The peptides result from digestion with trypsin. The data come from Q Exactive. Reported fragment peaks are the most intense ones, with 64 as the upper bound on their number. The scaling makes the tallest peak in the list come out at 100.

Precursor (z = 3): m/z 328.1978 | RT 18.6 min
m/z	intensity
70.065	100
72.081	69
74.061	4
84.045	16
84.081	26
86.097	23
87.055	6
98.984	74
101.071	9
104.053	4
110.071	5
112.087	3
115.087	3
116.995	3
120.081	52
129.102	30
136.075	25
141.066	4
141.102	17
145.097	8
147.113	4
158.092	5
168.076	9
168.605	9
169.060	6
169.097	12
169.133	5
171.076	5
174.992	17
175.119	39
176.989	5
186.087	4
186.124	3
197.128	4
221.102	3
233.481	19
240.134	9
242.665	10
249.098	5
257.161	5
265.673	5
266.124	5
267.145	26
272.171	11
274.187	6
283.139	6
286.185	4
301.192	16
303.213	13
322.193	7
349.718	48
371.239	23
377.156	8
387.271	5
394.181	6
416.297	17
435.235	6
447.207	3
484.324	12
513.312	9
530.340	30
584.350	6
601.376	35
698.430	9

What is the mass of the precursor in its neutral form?
981.572 Da, from (m/z − 1.00728) × 3.

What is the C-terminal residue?
Arginine [R].

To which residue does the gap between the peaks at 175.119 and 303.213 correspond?
The match is lysine (K): gap 128.094, residue mass 128.095.

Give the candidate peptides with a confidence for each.
#1 QGVPANLKR, probability 99%

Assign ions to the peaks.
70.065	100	P immonium
72.081	69	V immonium
74.061	4	?
84.045	16	Q-NH3 immonium
84.081	26	K-NH3 immonium
86.097	23	L/I immonium
87.055	6	N immonium
98.984	74	?
101.071	9	a1
104.053	4	?
110.071	5	?
112.087	3	R-NH3 immonium
115.087	3	?
116.995	3	?
120.081	52	?
129.102	30	?
136.075	25	?
141.066	4	?
141.102	17	int(PA-CO)
145.097	8	?
147.113	4	?
158.092	5	a2
168.076	9	b2-H2O
168.605	9	?
169.060	6	b2-NH3
169.097	12	int(PA)
169.133	5	int(VP-CO)
171.076	5	?
174.992	17	?
175.119	39	y1
176.989	5	?
186.087	4	b2
186.124	3	?
197.128	4	int(VP)
221.102	3	?
233.481	19	y6+++
240.134	9	?
242.665	10	?
249.098	5	?
257.161	5	a3
265.673	5	y4++
266.124	5	?
267.145	26	b3-H2O
272.171	11	?
274.187	6	?
283.139	6	int(PAN)
286.185	4	y2-NH3
301.192	16	y5++
303.213	13	y2
322.193	7	p-H2O+++
349.718	48	y6++
371.239	23	?
377.156	8	?
387.271	5	?
394.181	6	?
416.297	17	y3
435.235	6	b5-H2O
447.207	3	?
484.324	12	?
513.312	9	y4-NH3
530.340	30	y4
584.350	6	y5-NH3
601.376	35	y5
698.430	9	y6